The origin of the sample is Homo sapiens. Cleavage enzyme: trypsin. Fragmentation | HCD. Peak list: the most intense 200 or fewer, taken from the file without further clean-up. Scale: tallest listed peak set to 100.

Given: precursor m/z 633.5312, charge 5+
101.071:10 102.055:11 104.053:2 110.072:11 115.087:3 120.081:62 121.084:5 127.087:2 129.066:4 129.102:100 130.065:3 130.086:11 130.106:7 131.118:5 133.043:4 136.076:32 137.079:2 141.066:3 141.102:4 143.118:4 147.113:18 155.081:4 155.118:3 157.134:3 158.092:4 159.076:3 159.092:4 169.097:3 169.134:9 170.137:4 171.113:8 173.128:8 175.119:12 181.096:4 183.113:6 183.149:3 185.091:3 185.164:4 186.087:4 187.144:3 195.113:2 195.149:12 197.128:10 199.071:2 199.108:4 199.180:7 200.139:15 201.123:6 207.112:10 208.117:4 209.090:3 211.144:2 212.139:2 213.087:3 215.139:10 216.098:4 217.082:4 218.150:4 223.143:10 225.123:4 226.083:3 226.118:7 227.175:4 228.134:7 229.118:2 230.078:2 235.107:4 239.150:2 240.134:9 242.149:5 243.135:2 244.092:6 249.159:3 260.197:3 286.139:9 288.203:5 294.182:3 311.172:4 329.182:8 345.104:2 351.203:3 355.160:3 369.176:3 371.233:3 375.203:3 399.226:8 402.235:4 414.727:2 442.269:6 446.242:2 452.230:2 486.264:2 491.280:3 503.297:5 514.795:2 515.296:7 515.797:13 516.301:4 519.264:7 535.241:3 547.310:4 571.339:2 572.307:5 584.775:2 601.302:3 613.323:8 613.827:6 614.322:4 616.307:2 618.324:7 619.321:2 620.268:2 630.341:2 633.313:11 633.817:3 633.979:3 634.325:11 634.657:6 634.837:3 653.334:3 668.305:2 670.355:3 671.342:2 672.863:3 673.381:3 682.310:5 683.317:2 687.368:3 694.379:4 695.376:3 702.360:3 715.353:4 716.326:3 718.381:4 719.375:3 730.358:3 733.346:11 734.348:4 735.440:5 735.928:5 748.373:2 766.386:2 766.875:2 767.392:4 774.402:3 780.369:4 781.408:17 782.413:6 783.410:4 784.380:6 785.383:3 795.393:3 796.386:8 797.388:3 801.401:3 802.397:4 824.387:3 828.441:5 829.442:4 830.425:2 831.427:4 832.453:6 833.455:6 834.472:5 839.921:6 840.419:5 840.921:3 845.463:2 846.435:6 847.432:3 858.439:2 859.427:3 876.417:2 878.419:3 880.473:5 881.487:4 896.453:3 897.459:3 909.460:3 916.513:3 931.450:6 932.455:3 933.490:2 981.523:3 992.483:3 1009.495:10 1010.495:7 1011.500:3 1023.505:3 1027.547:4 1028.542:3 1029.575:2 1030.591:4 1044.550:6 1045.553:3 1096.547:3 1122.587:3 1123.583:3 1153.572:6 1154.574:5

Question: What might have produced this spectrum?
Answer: AKELPTLKDNDFINEGQKIYIDDNNKK
Match confidence: 0.99
Could also be: none close

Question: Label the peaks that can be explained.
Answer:
  147.11 y1+
  503.30 y4+
  618.32 y5+
  733.35 y6+
  846.44 y7+
  1009.50 y8+
  1122.59 y9+
  718.38 y12++
  839.92 y14++
  896.45 y15++
  619.32 y26^5
  200.14 b2+
  329.18 b3+
  442.27 b4+
  613.32 b11++
  129.10 y1-H2O+
  130.09 y1-NH3+
  486.26 y4-NH3+
  601.30 y5-NH3+
  716.33 y6-NH3+
  992.48 y8-NH3+
  774.40 y13-NH3++
  831.43 y14-NH3++
  183.11 b2-NH3+
  311.17 b3-H2O+
  735.44 b7-H2O+
  345.10 internal-DND
  375.20 internal-FIN
  101.07 imm(Q)
  102.06 imm(E)
  120.08 imm(F)
  136.08 imm(Y)
  121.08 imm(F) iso1
  130.11 y1-H2O+ iso1
  137.08 imm(Y) iso1
  613.83 b11++ iso1
  734.35 y6+ iso1
  840.42 y14++ iso1
  840.92 y14++ iso2
  847.43 y7+ iso1
  1010.50 y8+ iso1
  1011.50 y8+ iso2
  1123.58 y9+ iso1